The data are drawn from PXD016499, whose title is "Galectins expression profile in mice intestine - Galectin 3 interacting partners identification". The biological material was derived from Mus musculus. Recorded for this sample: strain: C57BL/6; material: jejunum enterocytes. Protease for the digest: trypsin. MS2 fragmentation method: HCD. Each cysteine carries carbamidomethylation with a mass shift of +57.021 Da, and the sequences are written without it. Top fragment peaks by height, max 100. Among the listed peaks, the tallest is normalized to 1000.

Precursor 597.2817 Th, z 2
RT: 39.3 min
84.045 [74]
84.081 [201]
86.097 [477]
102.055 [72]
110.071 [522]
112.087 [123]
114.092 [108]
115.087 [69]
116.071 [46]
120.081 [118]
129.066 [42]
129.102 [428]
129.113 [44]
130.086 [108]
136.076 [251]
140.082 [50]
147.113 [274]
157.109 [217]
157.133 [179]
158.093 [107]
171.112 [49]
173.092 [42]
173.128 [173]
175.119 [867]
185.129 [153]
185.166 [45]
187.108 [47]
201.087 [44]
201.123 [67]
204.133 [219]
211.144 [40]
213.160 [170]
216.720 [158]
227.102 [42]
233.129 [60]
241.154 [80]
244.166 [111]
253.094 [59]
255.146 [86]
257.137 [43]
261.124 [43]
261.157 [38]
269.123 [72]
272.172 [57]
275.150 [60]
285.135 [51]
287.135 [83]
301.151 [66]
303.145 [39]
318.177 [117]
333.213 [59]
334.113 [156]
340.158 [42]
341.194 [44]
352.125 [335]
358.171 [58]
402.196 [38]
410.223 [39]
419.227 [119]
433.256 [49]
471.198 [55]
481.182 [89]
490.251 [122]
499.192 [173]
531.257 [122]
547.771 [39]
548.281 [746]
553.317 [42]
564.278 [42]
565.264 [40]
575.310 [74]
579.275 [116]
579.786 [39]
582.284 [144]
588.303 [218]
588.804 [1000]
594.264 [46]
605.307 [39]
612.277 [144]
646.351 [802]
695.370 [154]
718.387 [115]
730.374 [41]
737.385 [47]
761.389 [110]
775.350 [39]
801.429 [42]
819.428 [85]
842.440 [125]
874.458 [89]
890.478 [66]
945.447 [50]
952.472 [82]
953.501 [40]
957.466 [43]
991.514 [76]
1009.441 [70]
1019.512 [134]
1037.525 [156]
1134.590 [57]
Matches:
* (+42.01)-GDHFLYTNGK [80%]
* anything else [20%]
Measured neutral mass: 1192.549 Da
Annotated peaks:
  84.081 imm. K-NH3
  86.097 imm. L/I
  110.071 imm. H
  120.081 imm. F
  129.102 y1-H2O
  130.086 y1-NH3
  136.076 imm. Y
  147.113 y1
  187.108 y2-NH3
  204.133 y2
  301.151 y3-NH3
  318.177 y3
  334.113 b3-H2O
  352.125 b3
  402.196 y4-NH3
  419.227 y4
  471.198 a4
  481.182 b4-H2O
  490.251 y8 2+
  499.192 b4
  547.771 y9 2+
  564.278 y5-H2O
  565.264 y5-NH3
  582.284 y5
  594.264 b5-H2O
  612.277 b5
  695.370 y6
  775.350 b6
  842.440 y7